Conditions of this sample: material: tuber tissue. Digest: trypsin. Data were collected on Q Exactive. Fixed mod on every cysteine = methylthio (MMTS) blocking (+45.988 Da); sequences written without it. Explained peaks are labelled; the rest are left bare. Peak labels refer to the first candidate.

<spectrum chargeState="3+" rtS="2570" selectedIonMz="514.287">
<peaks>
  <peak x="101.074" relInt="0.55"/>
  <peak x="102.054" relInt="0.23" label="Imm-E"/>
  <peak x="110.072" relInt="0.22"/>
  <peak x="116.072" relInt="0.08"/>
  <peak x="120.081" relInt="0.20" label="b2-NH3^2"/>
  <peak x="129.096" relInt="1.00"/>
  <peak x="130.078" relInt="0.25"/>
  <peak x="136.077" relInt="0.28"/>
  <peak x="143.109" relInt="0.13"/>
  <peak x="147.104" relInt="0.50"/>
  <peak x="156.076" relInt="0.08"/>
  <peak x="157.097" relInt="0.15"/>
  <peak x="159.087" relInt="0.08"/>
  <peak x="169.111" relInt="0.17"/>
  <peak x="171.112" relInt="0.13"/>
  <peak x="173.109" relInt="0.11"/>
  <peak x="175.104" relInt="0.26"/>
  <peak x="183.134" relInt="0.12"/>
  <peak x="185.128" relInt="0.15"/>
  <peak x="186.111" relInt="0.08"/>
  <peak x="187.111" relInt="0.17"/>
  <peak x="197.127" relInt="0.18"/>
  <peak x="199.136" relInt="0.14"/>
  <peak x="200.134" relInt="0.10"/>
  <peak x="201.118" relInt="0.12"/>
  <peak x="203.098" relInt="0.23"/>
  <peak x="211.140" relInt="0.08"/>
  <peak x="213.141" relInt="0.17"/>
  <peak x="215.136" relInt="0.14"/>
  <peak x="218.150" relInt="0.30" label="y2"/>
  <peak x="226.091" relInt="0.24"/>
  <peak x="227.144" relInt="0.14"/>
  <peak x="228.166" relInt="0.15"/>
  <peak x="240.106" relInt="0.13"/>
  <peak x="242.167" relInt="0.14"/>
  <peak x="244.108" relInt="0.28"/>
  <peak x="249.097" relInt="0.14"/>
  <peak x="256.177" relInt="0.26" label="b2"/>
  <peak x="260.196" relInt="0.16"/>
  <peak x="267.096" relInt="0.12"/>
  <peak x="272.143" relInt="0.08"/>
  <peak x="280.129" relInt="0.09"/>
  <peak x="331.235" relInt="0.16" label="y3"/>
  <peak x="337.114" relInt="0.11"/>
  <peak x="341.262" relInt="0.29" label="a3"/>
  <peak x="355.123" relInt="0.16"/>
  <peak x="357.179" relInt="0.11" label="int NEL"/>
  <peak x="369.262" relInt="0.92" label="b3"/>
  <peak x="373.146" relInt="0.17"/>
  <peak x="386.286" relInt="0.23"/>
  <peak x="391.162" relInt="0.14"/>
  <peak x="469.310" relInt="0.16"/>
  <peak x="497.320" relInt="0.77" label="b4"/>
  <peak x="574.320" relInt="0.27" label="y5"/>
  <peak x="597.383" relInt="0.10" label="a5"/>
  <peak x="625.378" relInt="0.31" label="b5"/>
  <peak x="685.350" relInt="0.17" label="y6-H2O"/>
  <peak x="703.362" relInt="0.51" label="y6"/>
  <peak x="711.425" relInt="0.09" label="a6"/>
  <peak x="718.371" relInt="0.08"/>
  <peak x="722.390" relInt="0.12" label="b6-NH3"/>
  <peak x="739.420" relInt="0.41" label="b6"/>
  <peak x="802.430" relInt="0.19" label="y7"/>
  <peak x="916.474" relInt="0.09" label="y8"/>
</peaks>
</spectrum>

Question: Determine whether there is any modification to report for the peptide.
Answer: Negative.

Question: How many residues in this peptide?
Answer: The peptide is 13 residues long.

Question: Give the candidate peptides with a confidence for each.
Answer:
1. RVIQQNVENELAK: high, 99%

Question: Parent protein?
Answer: Heat shock protein (LOC102592268, M0ZM32), residues 912 to 924; the same sequence is also encoded elsewhere (other genes: 1).

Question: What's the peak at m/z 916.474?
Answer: The ion at m/z 916.474 is y8, corresponding to the last 8 residues (NVENELAK), charge 1+.

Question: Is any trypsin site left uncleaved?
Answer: Yes, 1: after R1.

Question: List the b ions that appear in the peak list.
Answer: b2, b3, b4, b5 and b6.